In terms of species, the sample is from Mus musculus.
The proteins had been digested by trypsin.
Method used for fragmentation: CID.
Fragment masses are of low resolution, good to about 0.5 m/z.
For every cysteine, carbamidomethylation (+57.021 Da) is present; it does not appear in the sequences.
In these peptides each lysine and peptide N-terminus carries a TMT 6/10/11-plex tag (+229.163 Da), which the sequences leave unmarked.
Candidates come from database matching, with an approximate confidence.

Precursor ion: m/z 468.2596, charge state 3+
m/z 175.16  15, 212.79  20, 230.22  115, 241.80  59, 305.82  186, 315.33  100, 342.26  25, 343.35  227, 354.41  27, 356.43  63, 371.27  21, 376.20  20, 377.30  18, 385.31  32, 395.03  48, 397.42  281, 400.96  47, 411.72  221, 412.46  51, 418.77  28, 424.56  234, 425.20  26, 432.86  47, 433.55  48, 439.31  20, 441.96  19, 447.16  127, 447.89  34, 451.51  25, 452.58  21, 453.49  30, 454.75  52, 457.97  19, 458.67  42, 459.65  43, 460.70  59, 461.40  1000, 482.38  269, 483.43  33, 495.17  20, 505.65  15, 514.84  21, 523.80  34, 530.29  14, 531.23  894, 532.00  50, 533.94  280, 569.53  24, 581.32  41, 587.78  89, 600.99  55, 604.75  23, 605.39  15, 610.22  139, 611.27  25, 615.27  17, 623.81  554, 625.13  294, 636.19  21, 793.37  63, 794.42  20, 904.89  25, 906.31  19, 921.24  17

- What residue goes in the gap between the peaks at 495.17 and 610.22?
  The gap amounts to 115.05; the matching residue is aspartate (D) at residue mass 115.03.

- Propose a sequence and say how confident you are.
  HGADPDVPPLR
Confidence: very high

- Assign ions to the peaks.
  y3 = 385.31; y4 = 482.38; y5 = 581.32; y7 = 793.37; y7^2+ = 397.42; y8^2+ = 454.75; b3 = 495.17; b4 = 610.22; b4^2+ = 305.82; b5^2+ = 354.41; b6^2+ = 411.72; b7^2+ = 461.40; y4 isotope = 483.43; b4 isotope = 611.27; y7 isotope = 794.42

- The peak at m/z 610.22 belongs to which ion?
  You are looking at b4 at m/z 610.22, which corresponds to the first 4 residues (HGAD), charge 1+.